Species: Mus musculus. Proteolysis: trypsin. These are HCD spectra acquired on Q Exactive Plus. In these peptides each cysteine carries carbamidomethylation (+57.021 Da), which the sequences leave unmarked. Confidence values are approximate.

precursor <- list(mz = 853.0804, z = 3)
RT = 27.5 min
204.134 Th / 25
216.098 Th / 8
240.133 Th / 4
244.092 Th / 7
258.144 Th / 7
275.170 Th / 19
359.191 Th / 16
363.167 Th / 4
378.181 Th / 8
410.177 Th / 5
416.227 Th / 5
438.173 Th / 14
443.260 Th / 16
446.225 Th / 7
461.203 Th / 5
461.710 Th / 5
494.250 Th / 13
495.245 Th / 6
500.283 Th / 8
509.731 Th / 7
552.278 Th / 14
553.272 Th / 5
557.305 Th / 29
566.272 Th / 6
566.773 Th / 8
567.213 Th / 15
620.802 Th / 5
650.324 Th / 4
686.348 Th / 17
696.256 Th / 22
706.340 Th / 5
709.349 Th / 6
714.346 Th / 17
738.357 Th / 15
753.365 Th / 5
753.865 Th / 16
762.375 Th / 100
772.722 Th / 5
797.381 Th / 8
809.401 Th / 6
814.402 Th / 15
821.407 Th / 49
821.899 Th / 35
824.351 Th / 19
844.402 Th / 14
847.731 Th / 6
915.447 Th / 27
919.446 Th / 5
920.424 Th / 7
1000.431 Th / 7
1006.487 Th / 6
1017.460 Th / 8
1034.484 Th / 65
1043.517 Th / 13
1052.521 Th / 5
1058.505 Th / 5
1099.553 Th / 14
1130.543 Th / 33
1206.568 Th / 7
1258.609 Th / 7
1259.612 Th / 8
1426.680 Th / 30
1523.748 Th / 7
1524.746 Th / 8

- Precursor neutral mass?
  From (m/z − 1.00728) × 3 we get 2556.219 Da.

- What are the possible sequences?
  NEGHEEKPLPPAQSQTQEGGPAAGK (very high)

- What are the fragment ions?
  204.134: y2 | 216.098: a2 | 240.133: PAA internal | 244.092: b2 | 258.144: y3-NH3 | 275.170: y3 | 410.177: a4 | 438.173: b4 | 443.260: y5 | 461.203: b8++ | 500.283: y6 | 557.305: y7 | 566.272: b10++ | 566.773: b10++ isotope | 567.213: b5 | 620.802: y13-H2O++ | 650.324: b12++ | 686.348: y8 | 696.256: b6 | 714.346: b13++ | 753.365: y16-H2O++ | 753.865: y16-NH3++ | 762.375: y16++ | 797.381: y9-NH3 | 814.402: y9 | 821.899: b15++ | 824.351: b7 | 915.447: y10 | 1006.487: a9 | 1017.460: b9-NH3 | 1034.484: b9 | 1043.517: y11 | 1130.543: y12 | 1258.609: y13 | 1259.612: y13 isotope | 1426.680: y15 | 1523.748: y16 | 1524.746: y16 isotope